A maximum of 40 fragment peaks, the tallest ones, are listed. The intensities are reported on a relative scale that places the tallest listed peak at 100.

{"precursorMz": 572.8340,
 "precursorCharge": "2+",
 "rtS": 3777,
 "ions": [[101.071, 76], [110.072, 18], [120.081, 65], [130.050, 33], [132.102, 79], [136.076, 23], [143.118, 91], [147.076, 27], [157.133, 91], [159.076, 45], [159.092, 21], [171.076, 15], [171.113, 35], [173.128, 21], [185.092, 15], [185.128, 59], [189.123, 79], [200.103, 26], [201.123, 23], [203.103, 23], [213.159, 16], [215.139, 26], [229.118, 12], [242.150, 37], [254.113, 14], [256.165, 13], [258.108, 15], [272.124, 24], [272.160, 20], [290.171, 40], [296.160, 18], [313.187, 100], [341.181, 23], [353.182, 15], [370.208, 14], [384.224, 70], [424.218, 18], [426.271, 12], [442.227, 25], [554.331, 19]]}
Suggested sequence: ALQAIGISTTGL (0.99)
Modifications: none; Calculated monoisotopic mass: 1143.6499 Da; Precursor error: +3.1 ppm; Backbone bonds with an ion: 7 of 11; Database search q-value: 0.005; Cleavage: one end was not made by the enzyme
Assignments: imm. Q 101.071 | y1 132.102 | a2 157.133 | internal TG 159.076 | y2-18 171.113 | internal IS-28 173.128 | internal TT-18 185.092 | b2 185.128 | y2 189.123 | internal QA 200.103 | internal IS 201.123 | internal TT 203.103 | internal LQ 242.150 | y3-18 272.160 | y3 290.171 | b3-17 296.160 | b3 313.187 | internal QAIG 370.208 | b4 384.224 | internal LQAI 426.271 | b6 554.331

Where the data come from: Sample from Synechococcus elongatus PCC 7942 = FACHB-805. Sample details: strain: PCC 7942; material: isolated thylakoid membranes; genotype: wild type; medium: BG11; treatment: growth light (40 µmol photons m-2 s-1); time: 14 days. Enzyme: trypsin. The mass spectrometer used for acquisition was Q Exactive.